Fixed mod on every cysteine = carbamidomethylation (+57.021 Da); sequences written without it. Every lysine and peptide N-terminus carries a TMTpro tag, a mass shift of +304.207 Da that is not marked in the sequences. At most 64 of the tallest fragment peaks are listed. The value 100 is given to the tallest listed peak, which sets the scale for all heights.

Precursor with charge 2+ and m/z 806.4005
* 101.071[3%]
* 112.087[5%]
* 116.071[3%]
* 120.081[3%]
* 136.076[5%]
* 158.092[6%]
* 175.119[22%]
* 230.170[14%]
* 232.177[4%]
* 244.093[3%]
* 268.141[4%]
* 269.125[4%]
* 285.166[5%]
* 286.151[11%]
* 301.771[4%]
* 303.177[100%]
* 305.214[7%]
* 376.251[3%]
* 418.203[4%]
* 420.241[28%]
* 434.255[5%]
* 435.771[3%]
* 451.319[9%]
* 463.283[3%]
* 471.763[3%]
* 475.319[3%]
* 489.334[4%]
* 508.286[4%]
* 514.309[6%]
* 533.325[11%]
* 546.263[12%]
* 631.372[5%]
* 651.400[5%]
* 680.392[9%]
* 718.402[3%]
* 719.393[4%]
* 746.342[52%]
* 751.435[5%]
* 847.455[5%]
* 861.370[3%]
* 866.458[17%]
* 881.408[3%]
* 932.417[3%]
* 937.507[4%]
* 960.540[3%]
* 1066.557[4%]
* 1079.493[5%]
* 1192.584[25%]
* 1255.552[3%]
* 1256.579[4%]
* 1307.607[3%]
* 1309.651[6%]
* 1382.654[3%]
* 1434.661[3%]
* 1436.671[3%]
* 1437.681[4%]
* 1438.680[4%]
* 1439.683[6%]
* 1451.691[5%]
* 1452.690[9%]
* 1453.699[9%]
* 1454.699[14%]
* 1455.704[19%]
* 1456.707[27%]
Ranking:
1) DLFADAEQDQR (prob. 99%)
Error: +0.2 ppm; Explained intensity: 55%; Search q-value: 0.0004; Residues whose order the peaks leave open: A6-E7
Assigned peaks: 303.177 [y2], 746.342 [y6], 420.241 [b1], 175.119 [y1], 866.458 [b5], 546.263 [y4], 533.325 [b2], 286.151 [y2-NH3], 680.392 [b3], 305.214 [cleaved tag], 158.092 [y1-NH3], 1439.683 [b10 iso2], 751.435 [b4], 285.166 [y2-H2O], 112.087 [Imm-R-NH3], 1438.680 [b10 iso1], 418.203 [y3], 1437.681 [b10], 244.093 [internal QD], 101.071 [Imm-Q], 120.081 [Imm-F], 861.370 [y7]

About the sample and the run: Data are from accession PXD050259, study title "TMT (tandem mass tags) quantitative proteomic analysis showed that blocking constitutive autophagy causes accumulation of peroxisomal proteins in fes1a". The biological source of the sample is Arabidopsis thaliana. Sample details: material: seedlings; medium: MS solid medium. Proteins were subjected to digestion with trypsin. The fragmentation method was HCD, and the measurements were made on Q Exactive HF.